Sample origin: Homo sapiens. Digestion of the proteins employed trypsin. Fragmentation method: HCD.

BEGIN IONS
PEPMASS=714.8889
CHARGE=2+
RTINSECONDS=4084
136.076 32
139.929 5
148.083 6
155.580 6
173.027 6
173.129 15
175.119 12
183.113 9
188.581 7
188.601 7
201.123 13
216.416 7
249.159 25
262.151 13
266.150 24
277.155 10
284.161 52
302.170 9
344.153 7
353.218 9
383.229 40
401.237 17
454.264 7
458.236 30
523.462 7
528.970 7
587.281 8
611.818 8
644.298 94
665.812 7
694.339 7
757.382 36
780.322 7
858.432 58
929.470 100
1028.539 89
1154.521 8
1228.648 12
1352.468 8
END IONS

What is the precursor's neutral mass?
1427.763 Da, from (m/z − 1.00728) × 2.

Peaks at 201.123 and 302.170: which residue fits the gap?
A residue mass of 101.048, that of threonine (T), matches the observed gap of 101.047.

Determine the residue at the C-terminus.
R, that is, arginine.

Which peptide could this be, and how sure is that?
VTTVVATLGQ(deam)GPER
Confidence: confident, 99%

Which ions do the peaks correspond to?
929.47,y9
644.30,y6
1028.54,y10
858.43,y8
284.16,b3-H2O
383.23,b4-H2O
757.38,y7
458.24,y4
401.24,b4
173.13,a2
201.12,b2
1228.65,y12
175.12,y1
302.17,b3
183.11,b2-H2O
587.28,y5

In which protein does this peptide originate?
Glycogen synthase kinase-3 alpha (GSK3A, P49840), residues 100 to 113.